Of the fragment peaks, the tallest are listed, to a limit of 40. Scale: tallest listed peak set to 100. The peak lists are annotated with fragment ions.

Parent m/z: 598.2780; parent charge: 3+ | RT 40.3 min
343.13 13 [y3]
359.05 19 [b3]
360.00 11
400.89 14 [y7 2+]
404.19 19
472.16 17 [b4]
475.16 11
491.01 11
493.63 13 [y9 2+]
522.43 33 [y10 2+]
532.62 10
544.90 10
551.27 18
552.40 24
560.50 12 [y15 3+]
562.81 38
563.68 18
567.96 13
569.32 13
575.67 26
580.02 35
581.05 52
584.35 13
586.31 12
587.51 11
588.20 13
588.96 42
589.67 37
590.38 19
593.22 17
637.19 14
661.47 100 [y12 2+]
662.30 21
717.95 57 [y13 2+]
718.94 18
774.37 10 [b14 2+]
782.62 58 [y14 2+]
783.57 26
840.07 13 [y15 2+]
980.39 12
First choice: NDEIMFGADVKDDPAR
Estimated probability: 99%
Lower-ranked matches: none close
Chemical formula: C75H117N21O28S; Calculated mass: 1791.8098 Da; Precursor error: +1.3 ppm; Matched intensity: 39%; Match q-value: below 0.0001

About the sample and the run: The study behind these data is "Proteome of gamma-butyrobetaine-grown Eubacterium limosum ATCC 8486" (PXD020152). The origin of the sample is Eubacterium limosum. Conditions of this sample: strain: ATCC 8486; genome: CP019962.1; material: cells; treatment: gamma-butyrobetaine as growth substrate; dose: 50 mM; medium: defined anaerobic low salt medium. Peptides were generated by digestion with trypsin. Instrument used: Orbitrap Fusion. MS2 resolution: low (0.5 m/z tolerance).